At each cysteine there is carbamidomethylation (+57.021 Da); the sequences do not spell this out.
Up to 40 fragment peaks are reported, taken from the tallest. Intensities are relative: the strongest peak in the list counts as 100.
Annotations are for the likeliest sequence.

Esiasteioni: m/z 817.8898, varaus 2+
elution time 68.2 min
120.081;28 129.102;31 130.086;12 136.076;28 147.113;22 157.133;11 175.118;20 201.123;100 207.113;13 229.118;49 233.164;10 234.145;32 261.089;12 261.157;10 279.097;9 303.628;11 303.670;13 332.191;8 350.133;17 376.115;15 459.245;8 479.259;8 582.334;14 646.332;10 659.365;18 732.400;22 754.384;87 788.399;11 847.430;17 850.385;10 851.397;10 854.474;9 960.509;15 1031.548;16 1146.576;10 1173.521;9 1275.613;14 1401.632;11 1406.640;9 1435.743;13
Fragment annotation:
ion	m/z
y1-H2O	129.102
y1-NH3	130.086
y1	147.113
a2	201.123
b2	229.118
y2	234.145
int. ME	261.089
int. MED	376.115
y6	732.400
y7	847.430
y8	960.509
y9	1031.548
y10	1146.576
b10	1173.521
y11	1275.613
b12	1401.632
Hits:
1. DIMEDAIDNRLDSK	0.99
Molecular formula: C66H111N19O27S
Intensity explained: 50%
Bond coverage: 10 of 13
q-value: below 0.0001
From protein: Syntaxin-binding protein 3 (STXBP3, O00186)
Location: 480-493
Protein's organism: Homo sapiens
Measured neutral mass: 1633.765 Da
Residues whose order the peaks leave open: D1-I2, N9-R10, L11-D12

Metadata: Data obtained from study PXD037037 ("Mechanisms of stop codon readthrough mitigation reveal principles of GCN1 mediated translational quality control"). Species in the dataset: Caenorhabditis elegans and Homo sapiens. Digestion enzyme: trypsin. Mass spectrometer: Q Exactive HF. Fragmentation method: HCD.